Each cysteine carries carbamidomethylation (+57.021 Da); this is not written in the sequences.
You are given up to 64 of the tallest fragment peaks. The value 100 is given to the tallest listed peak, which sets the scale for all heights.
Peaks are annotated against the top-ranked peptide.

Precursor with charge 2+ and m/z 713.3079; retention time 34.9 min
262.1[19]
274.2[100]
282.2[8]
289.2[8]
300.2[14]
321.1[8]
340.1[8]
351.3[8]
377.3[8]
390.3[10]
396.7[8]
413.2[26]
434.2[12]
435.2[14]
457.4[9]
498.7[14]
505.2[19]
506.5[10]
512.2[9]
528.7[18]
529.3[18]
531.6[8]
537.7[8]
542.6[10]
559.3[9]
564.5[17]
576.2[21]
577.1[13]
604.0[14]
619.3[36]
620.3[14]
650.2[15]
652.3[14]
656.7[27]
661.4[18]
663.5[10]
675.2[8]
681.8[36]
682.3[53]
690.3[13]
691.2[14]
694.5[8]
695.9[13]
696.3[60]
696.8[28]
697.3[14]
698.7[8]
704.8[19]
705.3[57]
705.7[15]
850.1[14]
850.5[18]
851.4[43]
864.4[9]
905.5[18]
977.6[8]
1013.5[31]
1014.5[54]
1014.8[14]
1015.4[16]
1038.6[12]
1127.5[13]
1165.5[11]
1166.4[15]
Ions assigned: 262.1 -> y2 | 282.2 -> b3-H2O | 300.2 -> b3 | 377.3 -> y3 | 413.2 -> b4 | 434.2 -> y4 | 505.2 -> y5 | 559.3 -> b5-NH3 | 576.2 -> b5 | 619.3 -> y6 | 620.3 -> y6 isotope | 690.3 -> y7 | 705.3 -> precursor-NH3^2+ | 850.5 -> y8 | 1013.5 -> y9
Interpretation: GNQLYCANAGDSR [99%]
Monoisotopic mass: 1424.6103 Da
Mass error: -6.3 ppm
Cleavages seen: 9 of 12
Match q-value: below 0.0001
From protein: PPM-type phosphatase domain-containing protein (AB1Y20_021369, A0AB34JIH8)
Organism: Prymnesium parvum
Precursor neutral mass: 1424.601 Da
Residues whose order the peaks leave open: G1-Q3, S12-R13

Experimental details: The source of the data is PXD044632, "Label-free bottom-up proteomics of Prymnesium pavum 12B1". The sample derives from Prymnesium parvum. Conditions of this sample: strain: 12B1; material: lyophilized cell pellet; extract: tryptic peptides (urea/SDS lysate). Peptides were generated by digestion with trypsin. Spectra were recorded on Orbitrap Fusion using CID fragmentation. The fragment scans are low resolution (about ±0.5 m/z).